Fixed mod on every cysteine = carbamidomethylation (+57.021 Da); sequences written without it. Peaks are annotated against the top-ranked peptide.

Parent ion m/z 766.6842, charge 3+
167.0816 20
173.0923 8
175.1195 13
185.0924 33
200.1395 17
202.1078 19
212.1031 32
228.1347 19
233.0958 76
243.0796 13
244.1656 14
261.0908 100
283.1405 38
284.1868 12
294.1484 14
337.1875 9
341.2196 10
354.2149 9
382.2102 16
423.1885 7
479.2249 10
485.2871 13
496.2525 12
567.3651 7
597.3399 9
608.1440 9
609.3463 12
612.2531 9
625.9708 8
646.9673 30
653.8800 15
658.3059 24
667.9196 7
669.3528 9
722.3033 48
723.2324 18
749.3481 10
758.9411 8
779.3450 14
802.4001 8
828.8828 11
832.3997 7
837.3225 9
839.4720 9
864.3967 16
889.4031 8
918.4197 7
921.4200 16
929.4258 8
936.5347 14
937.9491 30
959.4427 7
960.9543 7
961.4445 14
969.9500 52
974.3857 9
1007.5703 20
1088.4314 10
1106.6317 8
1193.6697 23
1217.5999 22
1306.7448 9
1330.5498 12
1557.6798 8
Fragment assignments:
int. PS-H2O 167.08
int. PS 185.09
y3++ 212.10
a2 233.10
b2-H2O 243.08
b2 261.09
int. PNA 283.14
y2 294.15
int. VPNA 382.21
y3 423.19
int. PNAVN 496.25
y17+++ 646.97
y6-CH4SO 658.31
y6 722.30
y13++ 779.35
y14++ 828.88
y15-CH4SO++ 832.40
y7 837.32
y15++ 864.40
y16++ 921.42
b17-H2O++ 929.43
y17-CH4SO++ 937.95
y17-H2O++ 960.95
y17-NH3++ 961.44
y17++ 969.95
y8 974.39
y9 1088.43
y11 1330.55
y13 1557.68
Interpretation: EMVPNAVNILENHDPSDEM[Oxidation]K
Certainty: 99%
PTMs: oxidation on M19; Formula: C95H152N26O36S2; Monoisotopic mass: 2297.0304 Da; Precursor mass error: +0.2 ppm; Intensity explained: 63%; From protein: K Homology domain-containing protein (Esi_0037_0044, D8LLL1); Location: 465-484; Protein's organism: Ectocarpus siliculosus; Precursor neutral mass: 2297.031 Da
Likely co-fragmented peptide: NLLSVAYKNVIGSR/2 at m/z 767.44, with y1 175.12, b2 228.13, b3 341.22, y10 1106.63, y11 1193.67, y12 1306.74

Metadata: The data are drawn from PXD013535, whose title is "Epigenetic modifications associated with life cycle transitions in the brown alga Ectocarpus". Species of origin: Ectocarpus siliculosus. Sample details: strain: Ec32; material: histones from isolated nuclei; extract: acid-extracted histones, SDS-PAGE gel band, protease digest. Enzyme used for proteolysis: trypsin. Measured on Q Exactive HF-X (HCD).